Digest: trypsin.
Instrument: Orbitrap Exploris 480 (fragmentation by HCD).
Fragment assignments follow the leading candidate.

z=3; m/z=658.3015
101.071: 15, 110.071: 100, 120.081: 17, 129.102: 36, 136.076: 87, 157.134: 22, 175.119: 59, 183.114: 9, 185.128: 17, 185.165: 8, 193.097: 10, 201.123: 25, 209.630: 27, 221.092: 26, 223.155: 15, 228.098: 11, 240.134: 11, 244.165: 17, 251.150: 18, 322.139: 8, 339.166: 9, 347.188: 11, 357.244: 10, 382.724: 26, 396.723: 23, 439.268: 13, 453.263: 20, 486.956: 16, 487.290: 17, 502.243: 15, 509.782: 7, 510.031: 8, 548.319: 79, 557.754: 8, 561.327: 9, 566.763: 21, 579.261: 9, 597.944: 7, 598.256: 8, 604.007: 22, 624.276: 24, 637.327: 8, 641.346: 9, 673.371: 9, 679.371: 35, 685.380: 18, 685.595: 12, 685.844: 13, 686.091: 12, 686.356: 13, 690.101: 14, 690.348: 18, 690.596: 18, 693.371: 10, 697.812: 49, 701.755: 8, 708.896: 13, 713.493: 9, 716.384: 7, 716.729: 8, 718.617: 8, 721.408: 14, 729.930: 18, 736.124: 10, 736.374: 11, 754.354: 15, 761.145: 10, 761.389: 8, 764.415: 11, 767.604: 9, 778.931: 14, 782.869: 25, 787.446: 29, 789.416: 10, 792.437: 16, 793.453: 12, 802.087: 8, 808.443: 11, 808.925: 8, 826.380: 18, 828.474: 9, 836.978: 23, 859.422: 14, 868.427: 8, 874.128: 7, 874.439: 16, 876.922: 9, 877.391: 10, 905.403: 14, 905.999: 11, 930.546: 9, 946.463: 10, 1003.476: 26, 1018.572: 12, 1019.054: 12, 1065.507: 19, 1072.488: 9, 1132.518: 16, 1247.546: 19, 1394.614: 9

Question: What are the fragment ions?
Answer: 175.119 is y1 +R, 548.319 is y4 +PYL, 685.380 is y5 +H, 859.422 is y6 +C[Propionamide], 946.463 is y7 +S, 1003.476 is y8 +G, 502.243 is y8^2, 1132.518 is y9 +E, 566.763 is y9^2, 1247.546 is y10 +D, 624.276 is y10^2, 1394.614 is y11 +F, 697.812 is y11^2, 754.354 is y12^2 +L, 782.869 is y13^2 +G, 826.380 is y14^2 +S, 221.092 is b2 +YG, 322.139 is b3 +T, 557.754 is y9-H2O^2, 193.097 is a2, 110.071 is imm H, 120.081 is imm F, 136.076 is imm Y

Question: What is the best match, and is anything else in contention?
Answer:
1) YGTSGLFDEGSC[Propionamide]HPYLR: 90%

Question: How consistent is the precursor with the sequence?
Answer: Against the calculated m/z of 658.3001, the error is +2.1 ppm.

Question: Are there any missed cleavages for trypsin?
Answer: None were missed.